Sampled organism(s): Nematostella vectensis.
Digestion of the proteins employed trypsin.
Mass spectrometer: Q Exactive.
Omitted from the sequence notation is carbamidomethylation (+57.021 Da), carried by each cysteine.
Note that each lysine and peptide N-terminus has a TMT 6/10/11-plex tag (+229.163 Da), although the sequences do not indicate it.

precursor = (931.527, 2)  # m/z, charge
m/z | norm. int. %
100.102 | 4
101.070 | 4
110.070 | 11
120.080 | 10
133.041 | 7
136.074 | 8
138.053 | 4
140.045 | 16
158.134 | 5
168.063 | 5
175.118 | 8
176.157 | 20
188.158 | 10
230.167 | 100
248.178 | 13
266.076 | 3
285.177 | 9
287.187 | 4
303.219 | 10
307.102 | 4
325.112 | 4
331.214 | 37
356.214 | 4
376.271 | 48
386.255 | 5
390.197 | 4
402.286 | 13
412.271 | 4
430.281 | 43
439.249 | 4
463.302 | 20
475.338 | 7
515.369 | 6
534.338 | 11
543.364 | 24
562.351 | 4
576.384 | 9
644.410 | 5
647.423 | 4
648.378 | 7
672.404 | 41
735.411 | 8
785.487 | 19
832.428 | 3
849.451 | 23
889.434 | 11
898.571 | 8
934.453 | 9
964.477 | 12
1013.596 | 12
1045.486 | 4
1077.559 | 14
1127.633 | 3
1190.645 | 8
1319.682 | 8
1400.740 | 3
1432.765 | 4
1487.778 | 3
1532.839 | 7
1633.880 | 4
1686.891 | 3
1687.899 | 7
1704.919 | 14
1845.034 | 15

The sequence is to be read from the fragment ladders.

The precursor m/z of 931.527 at charge 2+ translates to a neutral mass of 1861.039 Da.

The y ions, taken from the C-terminus, build up from water plus a proton (19.018):
y1 376.271: +357.253 = K(+229.16)
y2 463.302: +87.031 = S
y3 534.338: +71.036 = A
y4 648.378: +114.040 = N
y5 735.411: +87.033 = S
y6 849.451: +114.040 = N
y7 964.477: +115.026 = D
y8 1077.559: +113.082 = L/I
y9 1190.645: +113.086 = L/I
y10 1319.682: +129.037 = E
y11 1432.765: +113.083 = L/I
How far from the last y ion to MH+? 429.28 = a gap that may be L/I + S, or T + V, after taking off the terminal +229.16 (this step gives no order)

Take a proton (1.007) as the start and read the b series from the N-terminus:
b1 331.214: +330.207 = T with the terminal +229.16
b2 430.281: +99.067 = V
b3 543.364: +113.083 = L/I
b4 672.404: +129.040 = E
b5 785.487: +113.083 = L/I
b6 898.571: +113.084 = L/I
b7 1013.596: +115.025 = D
b8 1127.633: +114.037 = N

The assignment is TVIELLDNSNASK, and calculation gives its mass as 1861.056 Da. Caveat: nothing in these steps tells L from I.

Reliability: very strong, 99%
Marked peaks:
| m/z | ion |
|---|---|
| 230.17 | whole tag |
| 303.22 | a_1 |
| 331.21 | b_1 |
| 356.21 | IEL internal |
| 376.27 | y_1 |
| 402.29 | a_2 |
| 412.27 | b_2-H2O |
| 430.28 | b_2 |
| 463.30 | y_2 |
| 515.37 | a_3 |
| 534.34 | y_3 |
| 543.36 | b_3 |
| 644.41 | a_4 |
| 648.38 | y_4 |
| 672.40 | b_4 |
| 735.41 | y_5 |
| 785.49 | b_5 |
| 832.43 | y_6-NH3 |
| 849.45 | y_6 |
| 898.57 | b_6 |
| 964.48 | y_7 |
| 1013.60 | b_7 |
| 1077.56 | y_8 |
| 1127.63 | b_8 |
| 1190.65 | y_9 |
| 1319.68 | y_10 |
| 1432.77 | y_11 |